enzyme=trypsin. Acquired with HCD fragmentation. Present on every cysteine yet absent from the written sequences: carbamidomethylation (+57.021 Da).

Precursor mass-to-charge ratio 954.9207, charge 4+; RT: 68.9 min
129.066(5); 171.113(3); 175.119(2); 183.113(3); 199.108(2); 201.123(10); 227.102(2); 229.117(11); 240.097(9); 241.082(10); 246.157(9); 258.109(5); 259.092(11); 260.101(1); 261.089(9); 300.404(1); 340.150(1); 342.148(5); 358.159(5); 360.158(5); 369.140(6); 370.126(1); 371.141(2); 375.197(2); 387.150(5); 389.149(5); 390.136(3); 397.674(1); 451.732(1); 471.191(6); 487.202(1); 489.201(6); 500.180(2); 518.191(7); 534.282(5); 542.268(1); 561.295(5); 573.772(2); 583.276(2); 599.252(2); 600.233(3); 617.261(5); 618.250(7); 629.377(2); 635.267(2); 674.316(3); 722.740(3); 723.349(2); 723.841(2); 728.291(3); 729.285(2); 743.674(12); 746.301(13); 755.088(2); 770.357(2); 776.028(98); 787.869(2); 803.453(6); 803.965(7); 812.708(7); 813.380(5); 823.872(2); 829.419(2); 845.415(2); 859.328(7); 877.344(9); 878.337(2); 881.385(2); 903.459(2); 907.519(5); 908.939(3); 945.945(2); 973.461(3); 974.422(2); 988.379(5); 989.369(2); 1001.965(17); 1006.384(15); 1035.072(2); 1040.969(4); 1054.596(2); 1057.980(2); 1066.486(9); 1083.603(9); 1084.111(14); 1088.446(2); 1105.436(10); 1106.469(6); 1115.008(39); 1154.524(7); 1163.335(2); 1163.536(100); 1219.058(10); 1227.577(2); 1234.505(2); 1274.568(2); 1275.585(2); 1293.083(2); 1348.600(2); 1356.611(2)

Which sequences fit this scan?
EVMEEQMEVEEQPPEGEEIEVAEEDRLEEEAR
Confidence: near certain, 99%

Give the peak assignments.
{"175.119": "y1", "246.157": "y2", "375.197": "y3", "451.732": "y7++", "573.772": "y9++", "1275.585": "y10", "723.349": "y12++", "787.869": "y13++", "908.939": "y15++", "973.461": "y16++", "1001.965": "y17++", "1066.486": "y18++", "1115.008": "y19++", "743.674": "y19+++", "1163.536": "y20++", "776.028": "y20+++", "1227.577": "y21++", "1356.611": "y23++", "229.117": "b2", "360.158": "b3", "489.201": "b4", "618.250": "b5", "746.301": "b6", "877.344": "b7", "1006.384": "b8", "1105.436": "b9", "1234.505": "b10", "1057.980": "y18-NH3++", "1154.524": "y20-H2O++", "1219.058": "y21-NH3++", "342.148": "b3-H2O", "471.191": "b4-H2O", "600.233": "b5-H2O", "728.291": "b6-H2O", "729.285": "b6-NH3", "859.328": "b7-H2O", "988.379": "b8-H2O", "989.369": "b8-NH3", "1088.446": "b9-NH3", "201.123": "a2", "171.113": "VA internal", "199.108": "PE-CO internal", "227.102": "PE internal", "240.097": "EQ-H2O internal", "241.082": "EE-H2O internal", "258.109": "EQ internal", "259.092": "EE internal", "261.089": "ME internal", "340.150": "EVE-H2O internal", "358.159": "EVE internal", "369.140": "EEQ-H2O internal", "371.141": "EQM-H2O internal", "387.150": "EEQ internal", "389.149": "EQM internal", "390.136": "MEE internal", "487.202": "EVEE internal", "518.191": "MEEQ internal"}

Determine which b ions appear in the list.
b2, b3, b4, b5, b6, b7, b8, b9 and b10.

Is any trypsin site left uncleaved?
It contains 1, located after R26.

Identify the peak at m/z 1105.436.
m/z 1105.436: b9, the first 9 residues (EVMEEQMEV), charge 1+.

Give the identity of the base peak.
The peak at m/z 1163.536 is the ion y20++, which here means the last 20 residues (PPEGEEIEVAEEDRLEEEAR), charge 2+.